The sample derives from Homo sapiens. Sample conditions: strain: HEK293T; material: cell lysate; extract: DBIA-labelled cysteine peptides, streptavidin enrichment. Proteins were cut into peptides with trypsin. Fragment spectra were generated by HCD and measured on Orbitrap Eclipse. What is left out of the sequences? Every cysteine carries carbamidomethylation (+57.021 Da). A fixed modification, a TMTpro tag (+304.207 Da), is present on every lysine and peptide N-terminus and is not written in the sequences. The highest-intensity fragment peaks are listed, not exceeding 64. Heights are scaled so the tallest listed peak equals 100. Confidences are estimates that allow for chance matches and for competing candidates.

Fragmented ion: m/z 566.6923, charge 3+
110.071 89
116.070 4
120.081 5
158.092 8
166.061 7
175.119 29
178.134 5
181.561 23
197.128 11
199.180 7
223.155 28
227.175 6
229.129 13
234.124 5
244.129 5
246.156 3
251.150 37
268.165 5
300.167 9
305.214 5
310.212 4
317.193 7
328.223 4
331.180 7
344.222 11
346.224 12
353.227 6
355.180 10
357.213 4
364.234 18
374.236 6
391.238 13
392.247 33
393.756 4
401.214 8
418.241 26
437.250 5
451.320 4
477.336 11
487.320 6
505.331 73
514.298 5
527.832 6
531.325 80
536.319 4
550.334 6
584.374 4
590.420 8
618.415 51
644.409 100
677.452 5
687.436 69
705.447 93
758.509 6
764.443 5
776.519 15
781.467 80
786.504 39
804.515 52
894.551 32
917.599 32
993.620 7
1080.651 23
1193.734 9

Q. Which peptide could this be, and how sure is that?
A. SLISVIHLITAAR
Confidence: 99%

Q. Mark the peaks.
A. 110.071 = imm(H), 158.092 = y1-NH3, 175.119 = y1, 199.180 = int(LI-CO), 223.155 = int(IH-CO), 227.175 = int(LI), 229.129 = y2-NH3, 244.129 = int(TAA), 246.156 = y2, 251.150 = int(IH), 300.167 = y3-NH3, 305.214 = tag ion, 310.212 = int(LIT-H2O), 317.193 = y3, 328.223 = int(LIT), 357.213 = int(ITAA), 364.234 = int(IHL), 391.238 = y7²⁺, 392.247 = b1, 401.214 = y4-NH3, 418.241 = y4, 437.250 = int(SVIH), 477.336 = a2, 487.320 = b2-H2O, 505.331 = b2, 514.298 = y5-NH3, 527.832 = b7²⁺, 531.325 = y5, 584.374 = b8²⁺, 590.420 = a3, 618.415 = b3, 644.409 = y6, 677.452 = a4, 687.436 = b4-H2O, 705.447 = b4, 764.443 = y7-NH3, 776.519 = a5, 781.467 = y7, 786.504 = b5-H2O, 804.515 = b5, 894.551 = y8, 917.599 = b6, 993.620 = y9, 1080.651 = y10, 1193.734 = y11